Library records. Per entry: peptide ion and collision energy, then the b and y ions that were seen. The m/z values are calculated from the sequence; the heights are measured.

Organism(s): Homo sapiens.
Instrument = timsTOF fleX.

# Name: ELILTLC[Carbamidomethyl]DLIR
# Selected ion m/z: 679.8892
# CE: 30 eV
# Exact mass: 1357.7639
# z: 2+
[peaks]
243.134: 76 = b2+ / 288.203: 79 = y2+ / 356.218: 53 = b3+ / 469.302: 44 = b4+ / 570.350: 33 = b5+ /
676.345: 24 = y5+ / 683.434: 16 = b6+ / 789.429: 100 = y6+ / 890.476: 82 = y7+ / 958.491: 15 = b8+ /
1003.560: 39 = y8+ / 1071.575: 45 = b9+ / 1116.645: 22 = y9+
$$$$

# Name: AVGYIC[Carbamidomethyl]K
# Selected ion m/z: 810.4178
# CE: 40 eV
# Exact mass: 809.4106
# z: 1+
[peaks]
307.143: 42 = y2+ / 391.198: 71 = b4+ / 420.228: 68 = y3+ / 504.282: 39 = b5+ / 583.291: 100 = y4+ /
640.312: 60 = y5+ / 664.312: 56 = b6+ / 739.381: 62 = y6+
$$$$

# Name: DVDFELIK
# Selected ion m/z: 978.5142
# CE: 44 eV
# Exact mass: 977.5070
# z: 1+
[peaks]
330.130: 31 = b3+ / 373.281: 42 = y3+ / 477.198: 38 = b4+ / 502.324: 100 = y4+ / 606.241: 58 = b5+ /
719.325: 37 = b6+ / 764.419: 34 = y6+ / 832.409: 52 = b7+ / 863.487: 6 = y7+
$$$$

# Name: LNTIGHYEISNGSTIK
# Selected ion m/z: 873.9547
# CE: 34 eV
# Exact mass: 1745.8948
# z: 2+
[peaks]
260.197: 100 = y2+ / 619.341: 46 = y6+ / 799.410: 58 = b7+ / 819.457: 56 = y8+ / 928.452: 24 = b8+ /
948.500: 47 = y9+ / 1041.536: 36 = b9+ / 1111.563: 50 = y10+
$$$$

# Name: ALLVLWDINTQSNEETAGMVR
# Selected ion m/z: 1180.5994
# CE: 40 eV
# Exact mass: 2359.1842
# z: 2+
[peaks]
274.187: 100 = y2+ / 405.228: 6 = y3+ / 462.249: 19 = y4+ / 510.365: 16 = b5+ / 533.286: 36 = y5+ /
696.444: 19 = b6+ / 763.377: 36 = y7+ / 811.471: 7 = b7+ / 924.555: 42 = b8+ / 1006.462: 28 = y9+ /
1093.494: 34 = y10+ / 1221.553: 33 = y11+
$$$$

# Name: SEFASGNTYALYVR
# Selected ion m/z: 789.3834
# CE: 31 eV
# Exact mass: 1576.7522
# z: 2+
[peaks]
217.082: 37 = b2+ / 274.187: 39 = y2+ / 364.150: 25 = b3+ / 435.187: 42 = b4+ / 437.251: 44 = y3+ /
522.219: 100 = b5+ / 550.335: 29 = y4+ / 621.372: 34 = y5+ / 693.284: 26 = b7+ / 784.435: 37 = y6+ /
794.332: 43 = b8+ / 885.483: 52 = y7+ / 957.395: 30 = b9+ / 999.526: 32 = y8+ / 1028.432: 39 = b10+ /
1056.547: 44 = y9+ / 1141.516: 39 = b11+ / 1143.579: 40 = y10+ / 1214.616: 36 = y11+ / 1361.685: 39 = y12+
$$$$

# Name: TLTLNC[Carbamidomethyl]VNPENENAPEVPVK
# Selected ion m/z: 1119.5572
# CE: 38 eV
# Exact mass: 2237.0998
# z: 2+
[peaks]
343.234: 77 = y3+ / 442.302: 39 = y4+ / 668.398: 100 = y6+ / 739.435: 61 = y7+ / 802.413: 55 = b7+ /
916.456: 46 = b8+ / 982.520: 18 = y9+ / 1096.563: 30 = y10+ / 1322.659: 46 = y12+ / 1436.702: 21 = y13+
$$$$

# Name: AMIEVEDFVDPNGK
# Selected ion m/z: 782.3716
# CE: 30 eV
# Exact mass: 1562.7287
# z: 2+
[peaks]
415.230: 64 = y4+ / 445.212: 100 = b4+ / 673.323: 19 = b6+ / 891.421: 38 = y8+ / 1020.463: 23 = y9+ /
1034.486: 17 = b9+ / 1119.532: 29 = y10+ / 1248.574: 19 = y11+
$$$$

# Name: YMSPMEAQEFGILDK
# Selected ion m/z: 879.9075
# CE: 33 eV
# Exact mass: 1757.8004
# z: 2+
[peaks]
295.111: 53 = b2+ / 375.224: 100 = y3+ / 382.143: 36 = b3+ / 479.196: 41 = b4+ / 545.329: 19 = y5+ /
610.236: 46 = b5+ / 692.398: 61 = y6+ / 739.279: 70 = b6+ / 810.316: 46 = b7+ / 821.440: 61 = y7+ /
938.375: 53 = b8+ / 949.499: 44 = y8+ / 1020.536: 8 = y9+ / 1067.417: 42 = b9+ / 1377.672: 10 = y12+ /
1384.591: 9 = b12+ / 1464.704: 8 = y13+
$$$$

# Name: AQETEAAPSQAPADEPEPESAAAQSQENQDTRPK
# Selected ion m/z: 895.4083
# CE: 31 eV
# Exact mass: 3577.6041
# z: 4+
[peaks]
559.236: 65 = b5+ / 630.273: 58 = b6+ / 701.310: 100 = b7+ / 798.363: 66 = b8+ / 885.395: 73 = b9+ /
928.940: 59 = y17++ / 1013.453: 56 = b10+ / 1041.988: 58 = y19++ / 1084.491: 43 = b11+ / 1164.023: 68 = y21++ /
1248.068: 47 = y23++
$$$$

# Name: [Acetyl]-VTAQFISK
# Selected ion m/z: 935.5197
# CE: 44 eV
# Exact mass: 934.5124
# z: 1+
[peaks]
314.171: 52 = b3+ / 347.229: 32 = y3+ / 442.230: 44 = b4+ / 589.298: 100 = b5+ / 622.356: 28 = y5+ /
693.393: 8 = y6+ / 702.382: 45 = b6+ / 789.414: 45 = b7+ / 794.441: 15 = y7+
$$$$

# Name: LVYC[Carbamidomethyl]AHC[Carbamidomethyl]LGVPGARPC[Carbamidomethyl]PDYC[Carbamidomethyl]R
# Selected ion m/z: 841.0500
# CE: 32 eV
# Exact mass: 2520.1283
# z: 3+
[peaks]
498.213: 82 = y3+ / 674.798: 71 = y11++ / 744.350: 53 = b6+ / 809.385: 52 = y14++ / 889.400: 100 = y15++ /
957.930: 45 = y16++ / 967.376: 53 = y7+ / 993.448: 60 = y17++ / 1073.464: 57 = y18++ / 1154.995: 91 = y19++
$$$$